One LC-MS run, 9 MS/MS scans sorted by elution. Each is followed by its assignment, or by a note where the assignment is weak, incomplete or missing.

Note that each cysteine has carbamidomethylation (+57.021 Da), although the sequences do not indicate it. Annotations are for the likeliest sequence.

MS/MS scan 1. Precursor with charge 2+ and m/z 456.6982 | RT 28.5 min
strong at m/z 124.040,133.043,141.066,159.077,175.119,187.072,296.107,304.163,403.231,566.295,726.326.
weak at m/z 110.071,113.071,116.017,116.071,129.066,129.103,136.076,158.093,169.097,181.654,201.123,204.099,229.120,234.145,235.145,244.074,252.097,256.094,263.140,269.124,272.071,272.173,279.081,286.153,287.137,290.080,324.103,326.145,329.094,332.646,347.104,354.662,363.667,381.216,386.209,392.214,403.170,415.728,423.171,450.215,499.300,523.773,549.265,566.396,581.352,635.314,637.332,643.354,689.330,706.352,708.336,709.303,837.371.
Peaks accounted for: 175.119 (y1); 304.163 (y2); 403.231 (y3); 566.295 (y4); 726.326 (y5); 363.667 (y5^2); 187.072 (b2); 347.104 (b3); 158.093 (y1-NH3); 286.153 (y2-H2O); 287.137 (y2-NH3); 386.209 (y3-NH3); 549.265 (y4-NH3); 709.303 (y5-NH3); 354.662 (y5-H2O^2); 329.094 (b3-H2O); 159.077 (a2); 201.123 (internal-VE-CO); 229.120 (internal-VE); 235.145 (internal-YV-CO); 263.140 (internal-YV); 272.071 (internal-EC-H2O); 290.080 (internal-EC); 296.107 (internal-CY-CO); 324.103 (internal-CY); 423.171 (internal-CYV); 133.043 (Imm-C(cam)); 136.076 (Imm-Y)
Peptide: GECYVER
Posterior probability: 0.99

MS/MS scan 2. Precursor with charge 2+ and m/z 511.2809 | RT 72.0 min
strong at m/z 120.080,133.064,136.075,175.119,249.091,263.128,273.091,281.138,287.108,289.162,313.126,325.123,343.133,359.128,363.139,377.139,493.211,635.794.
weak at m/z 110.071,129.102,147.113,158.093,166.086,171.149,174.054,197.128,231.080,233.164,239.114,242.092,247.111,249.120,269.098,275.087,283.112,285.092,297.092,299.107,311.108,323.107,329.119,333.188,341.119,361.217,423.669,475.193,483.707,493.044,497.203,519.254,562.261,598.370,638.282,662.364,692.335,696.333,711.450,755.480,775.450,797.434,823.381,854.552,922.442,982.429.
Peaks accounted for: 175.119 (y1); 289.162 (y2); 662.364 (y5); 775.450 (y6); 247.111 (b2); 158.093 (y1-NH3); 598.370 (y5-CH4SO); 711.450 (y6-CH4SO)
Peptide: VM(+15.99)ILM(+15.99)LNR
Posterior probability: 0.90

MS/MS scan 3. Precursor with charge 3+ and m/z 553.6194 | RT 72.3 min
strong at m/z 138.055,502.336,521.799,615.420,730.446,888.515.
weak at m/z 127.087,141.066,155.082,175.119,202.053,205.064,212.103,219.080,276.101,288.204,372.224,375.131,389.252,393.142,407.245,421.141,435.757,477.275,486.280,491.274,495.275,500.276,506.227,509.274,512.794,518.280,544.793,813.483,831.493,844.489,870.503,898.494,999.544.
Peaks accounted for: nothing assigned
Peptide: QIIGVEDAYHIESGK
Posterior probability: 0.60
Probably co-isolated: AM(+15.99)GTDLLTIR [z=2] - 175.119 (y1); 219.080 (b2); 276.101 (b3); 288.204 (y2); 389.252 (y3); 502.336 (y4); 615.420 (y5); 730.446 (y6); 831.493 (y7); 888.515 (y8)

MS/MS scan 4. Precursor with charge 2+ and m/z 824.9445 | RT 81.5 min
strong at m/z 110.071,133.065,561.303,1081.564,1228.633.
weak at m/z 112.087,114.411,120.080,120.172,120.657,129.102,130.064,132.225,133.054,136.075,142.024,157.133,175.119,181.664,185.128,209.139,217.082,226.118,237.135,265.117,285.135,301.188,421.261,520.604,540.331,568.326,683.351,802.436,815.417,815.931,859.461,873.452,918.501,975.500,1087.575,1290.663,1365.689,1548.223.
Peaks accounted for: 175.119 (y1); 918.501 (y8); 1081.564 (y9); 1228.633 (y10); 1365.689 (y11); 683.351 (y11^2); 185.128 (b2); 421.261 (b4); 568.326 (b5); 157.133 (a2); 540.331 (a5); 815.931 (p-H2O^2); 209.139 (internal-VH-CO); 237.135 (internal-VH); 285.135 (internal-HF); 110.071 (Imm-H); 112.087 (Imm-R-NH3); 120.080 (Imm-F); 136.075 (Imm-Y)
Peptide: AIVHFYNSTSILQR
Posterior probability: 0.90

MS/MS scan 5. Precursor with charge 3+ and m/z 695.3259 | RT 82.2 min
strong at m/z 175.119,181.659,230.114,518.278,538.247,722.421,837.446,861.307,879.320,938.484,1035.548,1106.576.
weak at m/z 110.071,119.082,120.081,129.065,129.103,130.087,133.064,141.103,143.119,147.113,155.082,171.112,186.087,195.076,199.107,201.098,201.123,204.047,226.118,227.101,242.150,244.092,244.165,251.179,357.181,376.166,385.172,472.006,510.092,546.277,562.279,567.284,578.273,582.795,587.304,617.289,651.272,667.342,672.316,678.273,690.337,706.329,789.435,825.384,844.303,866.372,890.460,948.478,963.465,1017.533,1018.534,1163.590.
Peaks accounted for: 175.119 (y1); 722.421 (y6); 837.446 (y7); 1035.548 (y9); 518.278 (y9^2); 1106.576 (y10); 879.320 (b9); 1017.533 (y9-H2O); 861.307 (b9-H2O); 244.092 (internal-GEG); 385.172 (internal-APTD); 1018.534 (y9-H2O iso1)
Peptide: TM(+15.99)QDGEGSGVAPTDALSLYR
Posterior probability: 0.90

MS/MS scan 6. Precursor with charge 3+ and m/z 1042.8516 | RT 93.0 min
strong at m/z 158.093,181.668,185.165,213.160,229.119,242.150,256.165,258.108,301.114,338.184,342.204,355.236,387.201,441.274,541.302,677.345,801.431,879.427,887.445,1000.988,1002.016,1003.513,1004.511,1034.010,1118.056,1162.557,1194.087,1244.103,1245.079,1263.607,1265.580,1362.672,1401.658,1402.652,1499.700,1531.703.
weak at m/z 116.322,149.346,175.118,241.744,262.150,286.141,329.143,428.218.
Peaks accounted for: 175.118 (y1); 677.345 (y6); 1162.557 (y11); 1263.607 (y12); 1362.672 (y13); 1244.103 (y25^2); 256.165 (b3); 355.236 (b4); 541.302 (b6); 158.093 (y1-NH3); 258.108 (internal-ADA); 286.141 (internal-VDA); 338.184 (internal-SIH)
Peptide: AALVDAVTGSGADADLSIHVTPATTDMATAQR
Posterior probability: 0.90

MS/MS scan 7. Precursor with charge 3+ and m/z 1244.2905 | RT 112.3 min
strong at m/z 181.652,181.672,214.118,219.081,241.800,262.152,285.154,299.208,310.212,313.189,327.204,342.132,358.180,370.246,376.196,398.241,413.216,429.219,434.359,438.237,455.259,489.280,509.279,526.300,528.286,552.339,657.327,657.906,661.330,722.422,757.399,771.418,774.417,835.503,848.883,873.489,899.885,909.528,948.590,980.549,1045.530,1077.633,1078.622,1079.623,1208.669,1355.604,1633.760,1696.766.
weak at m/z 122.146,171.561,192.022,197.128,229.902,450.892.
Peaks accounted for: 262.152 (y2); 376.196 (y3); 489.280 (y4); 661.330 (y6); 774.417 (y7); 873.489 (y8); 1045.530 (y10); 1696.766 (y15); 848.883 (y15^2); 214.118 (b3); 327.204 (b4); 398.241 (b5); 526.300 (b6); 722.422 (b8); 835.503 (b9); 948.590 (b10); 1077.633 (b11); 358.180 (y3-H2O); 509.279 (b6-NH3); 299.208 (a4); 370.246 (a5); 197.128 (internal-PV); 219.081 (internal-M(+15.99)A); 310.212 (internal-PVI); 313.189 (internal-LAQ); 342.132 (internal-PED); 429.219 (internal-PIM(+15.99)A); 528.286 (internal-PIM(+15.99)AV); 552.339 (internal-PVILE); 657.327 (internal-PIM(+15.99)AVE)
Peptide: AAALAQPVILEPIM(+15.99)AVEVTTPEDYM(+15.99)GDVIGDLNSR
Posterior probability: 0.99

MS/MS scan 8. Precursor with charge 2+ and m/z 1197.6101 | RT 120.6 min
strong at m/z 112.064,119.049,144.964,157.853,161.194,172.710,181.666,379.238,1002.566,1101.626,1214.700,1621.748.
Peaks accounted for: 1002.566 (y10); 1101.626 (y11); 1214.700 (y12)
Peptide: GGFPDGCFQTLLVSSGAVEAILR
Posterior probability: 0.60

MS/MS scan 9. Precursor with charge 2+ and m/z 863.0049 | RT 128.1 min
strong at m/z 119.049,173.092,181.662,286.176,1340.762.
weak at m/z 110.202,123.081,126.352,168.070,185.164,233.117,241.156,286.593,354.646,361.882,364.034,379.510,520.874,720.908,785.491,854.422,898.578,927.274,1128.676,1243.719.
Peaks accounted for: 785.491 (y7); 898.578 (y8); 1128.676 (y10); 1243.719 (y11); 1340.762 (y12); 173.092 (b2); 286.176 (b3)
Peptide: TAIVPDVMLGIVEVLR
Posterior probability: 0.90

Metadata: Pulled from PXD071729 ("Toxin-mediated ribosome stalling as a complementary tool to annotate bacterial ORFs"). Origin (species): Mycobacterium tuberculosis H37Rv. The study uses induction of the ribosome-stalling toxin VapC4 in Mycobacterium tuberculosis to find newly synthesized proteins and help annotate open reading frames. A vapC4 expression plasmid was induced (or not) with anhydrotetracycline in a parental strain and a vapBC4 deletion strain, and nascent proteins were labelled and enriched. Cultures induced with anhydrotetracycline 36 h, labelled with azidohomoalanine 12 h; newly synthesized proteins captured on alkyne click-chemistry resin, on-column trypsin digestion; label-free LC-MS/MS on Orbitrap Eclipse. Cleavage enzyme: trypsin. The mass spectrometer used for acquisition was Orbitrap Eclipse.